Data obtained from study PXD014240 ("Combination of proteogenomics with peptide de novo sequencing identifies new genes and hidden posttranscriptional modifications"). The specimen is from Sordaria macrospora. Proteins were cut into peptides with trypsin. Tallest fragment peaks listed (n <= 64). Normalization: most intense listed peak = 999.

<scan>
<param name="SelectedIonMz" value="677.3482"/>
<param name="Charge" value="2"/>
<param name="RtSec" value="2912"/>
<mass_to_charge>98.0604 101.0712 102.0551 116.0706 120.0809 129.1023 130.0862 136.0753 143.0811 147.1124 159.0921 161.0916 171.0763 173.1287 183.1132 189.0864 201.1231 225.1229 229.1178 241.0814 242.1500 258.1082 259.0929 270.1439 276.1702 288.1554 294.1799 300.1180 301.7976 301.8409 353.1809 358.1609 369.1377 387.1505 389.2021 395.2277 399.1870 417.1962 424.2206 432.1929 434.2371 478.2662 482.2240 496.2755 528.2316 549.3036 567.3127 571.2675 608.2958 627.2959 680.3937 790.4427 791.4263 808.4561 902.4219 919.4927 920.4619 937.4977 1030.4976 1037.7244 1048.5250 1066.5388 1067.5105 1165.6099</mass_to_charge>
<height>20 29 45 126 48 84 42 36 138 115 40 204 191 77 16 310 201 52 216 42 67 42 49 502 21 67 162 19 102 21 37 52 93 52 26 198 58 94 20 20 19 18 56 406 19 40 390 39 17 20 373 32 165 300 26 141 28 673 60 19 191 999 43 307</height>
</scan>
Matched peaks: {"101.0712": "Imm-Q", "102.0551": "Imm-E", "120.0809": "Imm-F", "129.1023": "y1-H2O", "130.0862": "y1-NH3", "147.1124": "y1", "161.0916": "a2", "171.0763": "b2-H2O", "173.1287": "internal-TV-CO", "183.1132": "internal-TV-H2O", "189.0864": "b2", "201.1231": "internal-TV", "229.1178": "internal-VE", "241.0814": "internal-EE-H2O", "242.1500": "internal-QL", "258.1082": "internal-EQ", "259.0929": "internal-EE", "270.1439": "b3-H2O", "276.1702": "y2-H2O", "288.1554": "b3", "294.1799": "y2", "358.1609": "internal-VEE", "369.1377": "internal-EEQ-H2O", "387.1505": "internal-EEQ", "389.2021": "a4", "395.2277": "y3", "399.1870": "b4-H2O", "417.1962": "b4", "478.2662": "y4-H2O", "496.2755": "y4", "528.2316": "b5-H2O", "549.3036": "y5-H2O", "567.3127": "y5", "680.3937": "y6", "790.4427": "y7-H2O", "791.4263": "y7-NH3", "808.4561": "y7", "919.4927": "y8-H2O", "920.4619": "y8-NH3", "937.4977": "y8", "1048.5250": "y9-H2O", "1066.5388": "y9", "1165.6099": "y10"}
Match: STVEEQLATTFK
Confidence: secure, 99%
Lower-ranked matches: -
Molecular formula: C59H96N14O22; Explained intensity: 89%; Bond coverage: 10 of 11; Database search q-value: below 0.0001; Order not fixed by the main ion series: S1-T2